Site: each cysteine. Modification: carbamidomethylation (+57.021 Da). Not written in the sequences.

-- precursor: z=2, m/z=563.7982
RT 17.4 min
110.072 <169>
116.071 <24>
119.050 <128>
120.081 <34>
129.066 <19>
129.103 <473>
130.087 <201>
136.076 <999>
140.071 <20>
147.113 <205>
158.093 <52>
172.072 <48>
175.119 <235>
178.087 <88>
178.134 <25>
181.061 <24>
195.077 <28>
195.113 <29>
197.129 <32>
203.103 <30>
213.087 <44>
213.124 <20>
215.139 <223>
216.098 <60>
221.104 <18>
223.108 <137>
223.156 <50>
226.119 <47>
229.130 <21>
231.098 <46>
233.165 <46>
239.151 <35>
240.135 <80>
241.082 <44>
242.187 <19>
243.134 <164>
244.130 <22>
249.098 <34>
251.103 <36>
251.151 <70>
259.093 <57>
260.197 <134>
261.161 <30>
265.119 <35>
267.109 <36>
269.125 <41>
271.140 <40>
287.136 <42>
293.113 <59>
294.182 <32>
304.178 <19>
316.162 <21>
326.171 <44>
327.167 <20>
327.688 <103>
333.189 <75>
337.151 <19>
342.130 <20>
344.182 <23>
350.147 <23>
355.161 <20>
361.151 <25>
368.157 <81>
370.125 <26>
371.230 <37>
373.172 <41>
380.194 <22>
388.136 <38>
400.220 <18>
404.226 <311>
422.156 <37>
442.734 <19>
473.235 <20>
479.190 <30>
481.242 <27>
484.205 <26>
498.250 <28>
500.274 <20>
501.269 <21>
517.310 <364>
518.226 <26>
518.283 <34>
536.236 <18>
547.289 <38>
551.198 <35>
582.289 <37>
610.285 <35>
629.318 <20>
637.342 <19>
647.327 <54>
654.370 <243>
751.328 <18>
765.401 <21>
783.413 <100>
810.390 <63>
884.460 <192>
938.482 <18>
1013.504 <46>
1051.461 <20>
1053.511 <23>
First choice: LETEHLASAR
Posterior probability: 99%
PTMs: none; Theoretical neutral mass: 1125.5778 Da; Precursor error: +3.6 ppm; Intensity explained: 37%; Backbone bonds with an ion: 8 of 9; From protein: Ciliary rootlet coiled-coil protein 2 (Crocc2, F6XLV1); Precursor neutral mass: 1125.582 Da
Matched peaks: {"y1": 175.119, "y3": 333.189, "y4": 404.226, "y5": 517.310, "y6": 654.370, "y6^2": 327.688, "y7": 783.413, "y8": 884.460, "y8^2": 442.734, "y9": 1013.504, "b2": 243.134, "b3": 344.182, "b5": 610.285, "y1-17": 158.093, "y2-17": 229.130, "y3-17": 316.162, "y6-17": 637.342, "y7-18": 765.401, "y9-18^2": 498.250, "b3-18": 326.171, "a2": 215.139, "a5": 582.289, "int(TEH-18)": 350.147, "int(TEH)": 368.157, "int(EHL)": 380.194, "int(TEHL)": 481.242, "immonium H": 110.072}

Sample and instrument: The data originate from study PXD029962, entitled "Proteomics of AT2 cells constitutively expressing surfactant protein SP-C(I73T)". Taxonomy: Mus musculus. Conditions of this sample: strain: C57BL/6J; material: isolated lung alveolar type 2 cells; genotype: wild type (WT/CreERT). The protease here was trypsin. For these measurements the instrument was Q Exactive HF and fragmentation was done by HCD.